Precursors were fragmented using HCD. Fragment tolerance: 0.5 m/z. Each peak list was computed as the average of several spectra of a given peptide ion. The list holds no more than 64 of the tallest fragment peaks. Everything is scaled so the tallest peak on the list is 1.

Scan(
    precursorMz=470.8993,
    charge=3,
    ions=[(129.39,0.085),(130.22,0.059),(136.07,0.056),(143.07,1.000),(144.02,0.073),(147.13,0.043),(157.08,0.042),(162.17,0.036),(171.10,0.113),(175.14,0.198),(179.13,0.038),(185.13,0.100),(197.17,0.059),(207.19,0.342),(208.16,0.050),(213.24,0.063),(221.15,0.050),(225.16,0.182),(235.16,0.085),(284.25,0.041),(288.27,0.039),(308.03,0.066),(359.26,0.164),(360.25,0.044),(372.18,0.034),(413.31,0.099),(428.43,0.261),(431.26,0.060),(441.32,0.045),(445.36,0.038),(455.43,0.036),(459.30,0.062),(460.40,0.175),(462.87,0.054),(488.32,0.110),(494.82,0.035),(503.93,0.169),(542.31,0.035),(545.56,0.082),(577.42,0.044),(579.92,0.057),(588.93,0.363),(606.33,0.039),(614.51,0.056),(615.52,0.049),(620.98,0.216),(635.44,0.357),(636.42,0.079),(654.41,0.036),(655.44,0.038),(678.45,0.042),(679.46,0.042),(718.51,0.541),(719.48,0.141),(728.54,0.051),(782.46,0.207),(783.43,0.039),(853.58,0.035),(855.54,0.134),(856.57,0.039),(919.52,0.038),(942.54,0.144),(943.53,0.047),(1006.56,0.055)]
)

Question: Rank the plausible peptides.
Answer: GISFSHM(ox)FEALR (confident)

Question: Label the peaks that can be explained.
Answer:
  143.07 a2
  635.44 y5
  620.98 y10^2
  782.46 y6
  175.14 y1
  460.40 y7^2
  503.93 y8^2
  359.26 y3
  171.10 b2
  488.32 y4
  636.42 y5 isotope
  1006.56 y8
  577.42 y9^2
  360.25 y3 isotope
  288.27 y2
  783.43 y6 isotope
  919.52 y7

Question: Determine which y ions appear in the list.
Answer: y1, y2, y3, y4, y5, y6, y7, y8, y9 and y10.

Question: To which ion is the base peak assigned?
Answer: The ion a2 accounts for m/z 143.07: the first 2 residues (GI), charge 1+, minus CO.

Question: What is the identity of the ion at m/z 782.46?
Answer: m/z 782.46, ion y6, the last 6 residues (MFEALR), charge 1+.

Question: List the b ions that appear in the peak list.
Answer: b2.